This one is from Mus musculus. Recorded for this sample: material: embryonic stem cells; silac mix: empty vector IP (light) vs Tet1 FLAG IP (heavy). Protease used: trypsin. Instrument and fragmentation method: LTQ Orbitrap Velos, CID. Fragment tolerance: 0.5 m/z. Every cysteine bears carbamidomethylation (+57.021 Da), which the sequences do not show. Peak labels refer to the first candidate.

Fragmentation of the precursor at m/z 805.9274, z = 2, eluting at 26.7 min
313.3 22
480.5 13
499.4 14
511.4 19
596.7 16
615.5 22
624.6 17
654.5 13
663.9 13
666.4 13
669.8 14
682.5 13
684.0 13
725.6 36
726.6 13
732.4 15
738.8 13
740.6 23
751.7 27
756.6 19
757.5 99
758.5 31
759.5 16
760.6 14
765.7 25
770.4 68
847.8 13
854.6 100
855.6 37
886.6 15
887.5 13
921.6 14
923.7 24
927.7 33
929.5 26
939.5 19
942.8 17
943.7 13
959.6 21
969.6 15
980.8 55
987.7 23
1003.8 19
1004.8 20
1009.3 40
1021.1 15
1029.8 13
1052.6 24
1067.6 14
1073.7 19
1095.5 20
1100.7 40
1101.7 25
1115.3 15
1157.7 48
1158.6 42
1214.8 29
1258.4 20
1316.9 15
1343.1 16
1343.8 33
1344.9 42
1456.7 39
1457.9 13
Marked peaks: 511.4 y4; 624.6 y5 +I; 725.6 y6 +T; 854.6 y7 +E; 757.5 b6; 886.6 b7 +E; 987.7 b8 +T; 1100.7 b9 +I; 1157.7 b10 +G; 1343.8 b11 +W; 1456.7 b12 +I; 740.6 b6-NH3; 959.6 a8; 969.6 b8-H2O or y8; 726.6 y6 isotope; 758.5 b6 isotope; 855.6 y7 isotope; 1101.7 b9 isotope; 1158.6 b10 isotope; 1457.9 b12 isotope
Best match: FNR[+10.0083]DVDETIGWIK[+8.0142], 99%
PTMs: a heavy SILAC label on R3 and a heavy SILAC label on K13; Monoisotopic mass: 1609.8219 Da; Error: +11.4 ppm; Matched intensity: 43%; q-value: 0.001; Source protein: Spectrin alpha chain, non-erythrocytic 1 (Sptan1, P16546); Taxon: Mus musculus; Order taken from the database: F1-D6